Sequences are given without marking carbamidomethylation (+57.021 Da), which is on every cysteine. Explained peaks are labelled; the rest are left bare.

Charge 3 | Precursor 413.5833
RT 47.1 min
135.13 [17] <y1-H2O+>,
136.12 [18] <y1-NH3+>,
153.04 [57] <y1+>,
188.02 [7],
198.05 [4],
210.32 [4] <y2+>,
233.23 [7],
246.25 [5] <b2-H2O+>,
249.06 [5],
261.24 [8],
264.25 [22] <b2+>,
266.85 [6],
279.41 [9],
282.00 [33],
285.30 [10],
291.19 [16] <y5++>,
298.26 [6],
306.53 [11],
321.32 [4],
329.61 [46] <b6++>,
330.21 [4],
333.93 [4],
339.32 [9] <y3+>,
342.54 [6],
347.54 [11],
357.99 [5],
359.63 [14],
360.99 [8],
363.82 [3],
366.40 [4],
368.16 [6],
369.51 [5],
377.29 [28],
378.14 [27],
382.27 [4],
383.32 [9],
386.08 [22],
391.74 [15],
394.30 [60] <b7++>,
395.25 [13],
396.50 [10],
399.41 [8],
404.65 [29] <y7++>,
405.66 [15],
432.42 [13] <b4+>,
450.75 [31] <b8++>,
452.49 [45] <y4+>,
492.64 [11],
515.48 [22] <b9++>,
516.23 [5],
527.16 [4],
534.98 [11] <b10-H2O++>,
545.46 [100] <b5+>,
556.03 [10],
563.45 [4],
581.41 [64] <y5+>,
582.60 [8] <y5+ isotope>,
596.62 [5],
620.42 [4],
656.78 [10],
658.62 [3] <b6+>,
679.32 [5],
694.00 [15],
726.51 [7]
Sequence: K[Label:13C(6)]EPALLELEGK[Label:13C(6)], probability 0.99
PTMs: a heavy SILAC label on K1 and a heavy SILAC label on K11
Formula: C43[13C]12H95N13O18
Monoisotopic mass: 1237.7321 Da
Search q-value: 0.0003
Protein: Adenylyl cyclase-associated protein 1 (Cap1, P40124)
Organism: Mus musculus
Measured neutral mass: 1237.728 Da
Order not fixed by the main ion series: K1-E2, P3-A4

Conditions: The biological material was derived from Mus musculus. Recorded for this sample: strain: TtT/GF; material: cultured cells; silac mix: vehicle (light) and TGFβ (heavy); fraction: fraction 5. Digestion: trypsin. Instrument of acquisition: LTQ Orbitrap. MS2 resolution: low (0.5 m/z tolerance).